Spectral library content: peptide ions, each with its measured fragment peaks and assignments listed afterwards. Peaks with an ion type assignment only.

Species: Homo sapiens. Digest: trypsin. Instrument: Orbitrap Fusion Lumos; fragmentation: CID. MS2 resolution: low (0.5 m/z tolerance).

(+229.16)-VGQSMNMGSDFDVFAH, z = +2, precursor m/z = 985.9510
374.29 | 122 <y3>
473.23 | 214 <y4>
588.23 | 131 <y5>
601.25 | 112 <b4>
717.35 | 213 <y6-18>
732.33 | 269 <b5>
735.24 | 199 <y6>
832.45 | 281 <y7-18>
846.41 | 413 <b6>
937.30 | 191 <y8>
949.52 | 180 <a7>
976.81 | 199 <parent-18^2>
1034.51 | 116 <b8>
1121.55 | 124 <b9>
1236.56 | 493 <b10>
1237.69 | 123 <b10 13C>
1383.63 | 150 <b11>
1498.64 | 807 <b12>
1499.63 | 129 <b12 13C>
1597.74 | 640 <b13>
1598.67 | 110 <b13 13C>
1642.66 | 108 <y15>
1744.71 | 524 <b14>
1745.76 | 119 <b14 13C>
1815.82 | 1000 <b15>
1816.94 | 307 <b15 13C>
Confidence: 0.99

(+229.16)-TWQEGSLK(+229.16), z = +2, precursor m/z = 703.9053
303.22 | 124 <a1>
331.18 | 337 <b1>
376.20 | 436 <y1>
377.09 | 44 <y1 13C>
489.35 | 306 <y2 or a2>
499.21 | 63 <b2-18>
517.31 | 330 <b2>
576.38 | 170 <y3>
615.41 | 33 <y4-18>
617.39 | 106 <a3>
633.39 | 943 <y4>
634.29 | 116 <y4 13C>
645.35 | 440 <b3>
646.30 | 59 <b3 13C>
695.04 | 1000 <parent-18^2>
746.41 | 138 <a4>
762.47 | 542 <y5>
763.62 | 50 <y5 13C>
774.36 | 663 <b4>
775.50 | 74 <b4 13C>
872.43 | 66 <y6-18>
873.59 | 263 <y6-17>
890.69 | 499 <y6>
900.48 | 36 <b6-18>
918.50 | 256 <b6>
919.60 | 33 <b6 13C>
1003.52 | 56 <a7>
1013.46 | 70 <b7-18>
1031.60 | 311 <b7>
Confidence: 0.99

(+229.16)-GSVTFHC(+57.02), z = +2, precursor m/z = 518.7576
179.02 | 74 <y1>
298.08 | 55 <y2-18>
316.09 | 245 <y2>
429.71 | 700 <b6^2>
463.15 | 59 <y3>
464.18 | 17 <y3 13C>
473.30 | 54 <b3>
474.29 | 12 <b3 13C>
509.80 | 243 <parent-18^2>
556.27 | 44 <b4-18>
564.18 | 20 <y4>
574.25 | 203 <b4>
575.17 | 11 <b4 13C>
693.36 | 74 <a5>
703.35 | 101 <b5-18>
721.34 | 1000 <b5>
722.30 | 93 <b5 13C>
858.43 | 169 <b6>
859.29 | 16 <b6 13C>
Confidence: 0.95

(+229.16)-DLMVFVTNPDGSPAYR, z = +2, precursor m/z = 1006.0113
345.14 | 140 <b1>
458.35 | 261 <b2>
561.39 | 155 <a3>
589.35 | 154 <b3>
650.40 | 1000 <y6>
651.29 | 157 <y6 13C>
688.40 | 305 <b4>
747.52 | 179 <y7-18>
777.67 | 155 <y14^2>
835.56 | 303 <b5>
862.54 | 276 <y8>
863.47 | 174 <y8 13C>
934.61 | 256 <b6>
1077.57 | 192 <y10>
1176.73 | 146 <y11>
1323.60 | 142 <y12>
1422.78 | 132 <y13>
Confidence: 0.99